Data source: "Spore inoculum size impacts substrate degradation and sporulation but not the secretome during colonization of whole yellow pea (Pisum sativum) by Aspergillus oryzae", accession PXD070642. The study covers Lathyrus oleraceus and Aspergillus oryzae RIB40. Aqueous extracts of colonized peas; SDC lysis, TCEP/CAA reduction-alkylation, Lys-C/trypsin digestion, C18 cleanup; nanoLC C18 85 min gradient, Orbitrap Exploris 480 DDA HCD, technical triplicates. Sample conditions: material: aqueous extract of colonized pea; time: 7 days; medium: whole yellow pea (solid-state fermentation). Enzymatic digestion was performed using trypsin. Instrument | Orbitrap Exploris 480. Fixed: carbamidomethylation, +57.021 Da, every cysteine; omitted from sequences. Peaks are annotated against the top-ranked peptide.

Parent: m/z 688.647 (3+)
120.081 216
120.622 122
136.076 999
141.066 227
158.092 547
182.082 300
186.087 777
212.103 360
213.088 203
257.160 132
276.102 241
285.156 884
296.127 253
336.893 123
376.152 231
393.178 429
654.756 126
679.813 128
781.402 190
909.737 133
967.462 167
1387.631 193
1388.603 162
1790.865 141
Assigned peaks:
182.082 → y1
296.127 → y2
393.178 → y3
186.087 → b2
285.156 → b3
376.152 → y3-17
158.092 → a2
257.160 → a3
212.103 → PN internal
213.088 → DP internal
136.076 → immonium Y
Interpretation: NAVLELTHNYGTENDPNY
Confidence: highly likely
Close rivals: none
PTMs: none; Chemical formula: C89H130N24O33; Calculated monoisotopic mass: 2062.9232 Da; Matched intensity: 70%; Backbone bonds with an ion: 5 of 17; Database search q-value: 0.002; Neutral mass: 2062.919 Da; Peptide ends: one end was not made by the enzyme; Residues the ladder does not order: N1-A2, L4-D15